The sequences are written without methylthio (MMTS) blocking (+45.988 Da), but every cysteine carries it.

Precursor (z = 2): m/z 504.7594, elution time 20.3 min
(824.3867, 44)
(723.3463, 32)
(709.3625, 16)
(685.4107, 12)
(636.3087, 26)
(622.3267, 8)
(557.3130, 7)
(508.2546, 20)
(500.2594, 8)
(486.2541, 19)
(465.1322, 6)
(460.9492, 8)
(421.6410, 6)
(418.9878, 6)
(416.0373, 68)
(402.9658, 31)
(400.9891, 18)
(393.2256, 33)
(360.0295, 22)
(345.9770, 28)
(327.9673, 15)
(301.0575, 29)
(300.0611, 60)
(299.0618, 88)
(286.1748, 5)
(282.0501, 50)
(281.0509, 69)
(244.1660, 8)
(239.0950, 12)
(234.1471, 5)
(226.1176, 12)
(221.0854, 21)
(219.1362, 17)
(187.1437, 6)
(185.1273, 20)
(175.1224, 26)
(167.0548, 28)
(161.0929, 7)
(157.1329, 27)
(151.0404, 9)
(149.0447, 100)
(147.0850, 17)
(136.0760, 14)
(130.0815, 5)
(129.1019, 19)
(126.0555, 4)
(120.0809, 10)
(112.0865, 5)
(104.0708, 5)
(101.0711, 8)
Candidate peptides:
#1 LATSGAN[Deamidated]FAR - confident
PTMs: deamidation on N7
Elemental formula: C43H69N13O15
Theoretical neutral mass: 1007.5036 Da
Precursor mass error: +0.6 ppm
Explained intensity: 22%
Bond coverage: 6 of 9
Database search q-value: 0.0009
Species: Arabidopsis thaliana
Measured neutral mass: 1007.504 Da
Fragment assignments:
mz,ion
824.3867,y8
393.2256,y3
723.3463,y7
157.1329,a2
175.1224,y1
636.3087,y6
185.1273,b2
508.2546,y4
120.0809,imm. F
286.1748,b3
112.0865,imm. R-NH3

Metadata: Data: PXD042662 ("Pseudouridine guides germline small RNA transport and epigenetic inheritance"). In terms of species, the sample is from Arabidopsis thaliana. Experimental condition: extract: anti-GFP immunoprecipitation. Digested with trypsin. Data acquired on Orbitrap Exploris 480.